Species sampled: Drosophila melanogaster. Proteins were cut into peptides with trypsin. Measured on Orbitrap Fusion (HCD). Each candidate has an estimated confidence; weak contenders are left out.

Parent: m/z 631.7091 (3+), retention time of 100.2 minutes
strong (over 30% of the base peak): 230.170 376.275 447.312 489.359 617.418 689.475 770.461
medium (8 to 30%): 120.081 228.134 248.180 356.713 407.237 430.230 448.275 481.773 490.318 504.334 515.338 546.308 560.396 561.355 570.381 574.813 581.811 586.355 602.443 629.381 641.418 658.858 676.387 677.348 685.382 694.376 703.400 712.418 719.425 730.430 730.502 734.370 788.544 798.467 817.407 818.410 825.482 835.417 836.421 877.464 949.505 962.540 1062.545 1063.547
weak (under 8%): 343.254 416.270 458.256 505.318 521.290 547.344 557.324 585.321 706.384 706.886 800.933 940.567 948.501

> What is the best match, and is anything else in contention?
(+229.16)-SVVNTM(+15.99)LDVSLLK(+229.16)
ID confidence: secure, 99%

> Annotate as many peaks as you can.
{"230.170": "intact tag", "376.275": "y1", "416.270": "b2", "489.359": "y2", "515.338": "b3", "602.443": "y3", "629.381": "b4", "689.475": "y4", "712.418": "b5-H2O", "730.430": "b5", "788.544": "y5", "877.464": "b6"}

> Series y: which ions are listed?
y1, y2, y3, y4 and y5.

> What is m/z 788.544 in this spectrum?
m/z 788.544 corresponds to y5, i.e. the last 5 residues (VSLLK), charge 1+.

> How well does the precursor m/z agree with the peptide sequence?
Error -0.2 ppm vs. calculated m/z 631.7092.